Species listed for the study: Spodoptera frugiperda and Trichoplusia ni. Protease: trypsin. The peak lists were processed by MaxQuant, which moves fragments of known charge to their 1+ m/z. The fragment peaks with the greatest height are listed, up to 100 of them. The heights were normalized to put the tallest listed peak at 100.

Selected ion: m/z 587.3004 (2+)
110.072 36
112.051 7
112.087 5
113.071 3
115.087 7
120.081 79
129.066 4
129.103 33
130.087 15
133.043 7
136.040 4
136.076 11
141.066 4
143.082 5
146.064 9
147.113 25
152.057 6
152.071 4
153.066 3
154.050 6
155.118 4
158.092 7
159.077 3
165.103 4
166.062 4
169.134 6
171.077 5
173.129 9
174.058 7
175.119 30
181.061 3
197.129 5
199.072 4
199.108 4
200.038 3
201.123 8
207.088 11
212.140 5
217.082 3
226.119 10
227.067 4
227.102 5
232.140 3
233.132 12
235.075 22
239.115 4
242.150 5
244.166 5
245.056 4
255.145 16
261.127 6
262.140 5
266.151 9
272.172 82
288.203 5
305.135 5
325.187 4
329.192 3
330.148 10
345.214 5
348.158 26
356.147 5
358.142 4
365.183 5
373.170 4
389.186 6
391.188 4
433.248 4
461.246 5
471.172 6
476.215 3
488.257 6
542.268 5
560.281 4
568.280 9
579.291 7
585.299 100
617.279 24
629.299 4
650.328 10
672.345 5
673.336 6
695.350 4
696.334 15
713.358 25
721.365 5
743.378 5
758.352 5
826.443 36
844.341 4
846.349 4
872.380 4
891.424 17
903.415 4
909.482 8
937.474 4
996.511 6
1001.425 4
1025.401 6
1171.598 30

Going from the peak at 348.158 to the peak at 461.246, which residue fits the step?
Gap: 113.088 | Match: leucine or isoleucine (L/I) | Residue mass: 113.084

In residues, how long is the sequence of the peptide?
10 amino acid residues.

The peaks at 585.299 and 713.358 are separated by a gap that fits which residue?
The two peaks differ by 128.059; this matches glutamine (Q), residue mass 128.059.

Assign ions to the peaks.
112.087: Imm-R-NH3, 158.092: y1-NH3, 173.129: a2, 175.119: y1, 201.123: b2, 255.145: y2-NH3, 272.172: y2, 330.148: b3-H2O, 348.158: b3, 389.186: internal M(ox)LQ, 433.248: a4, 461.246: b4, 476.215: internal SM(ox)LQ, 585.299: y5, 695.350: y6-H2O, 696.334: y6-NH3, 713.358: y6, 826.443: y7, 909.482: y8-CH4SO, 996.511: y9-CH4SO

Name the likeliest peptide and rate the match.
* LSM(ox)LQPSEPR, 0.99

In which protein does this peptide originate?
(E3-independent) E2 ubiquitin-conjugating enzyme isoform X1 (LOC118264048, A0A9R0EGC7, Spodoptera frugiperda), residues 1099 to 1108; it is shared, with other genes numbering 2.

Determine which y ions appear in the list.
y1, y2, y5, y6 and y7.

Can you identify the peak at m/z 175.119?
m/z 175.119 is assigned as y1, that is, the last residue (R), charge 1+.

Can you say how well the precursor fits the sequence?
m/z (calc) = 587.3003; error = +0.2 ppm.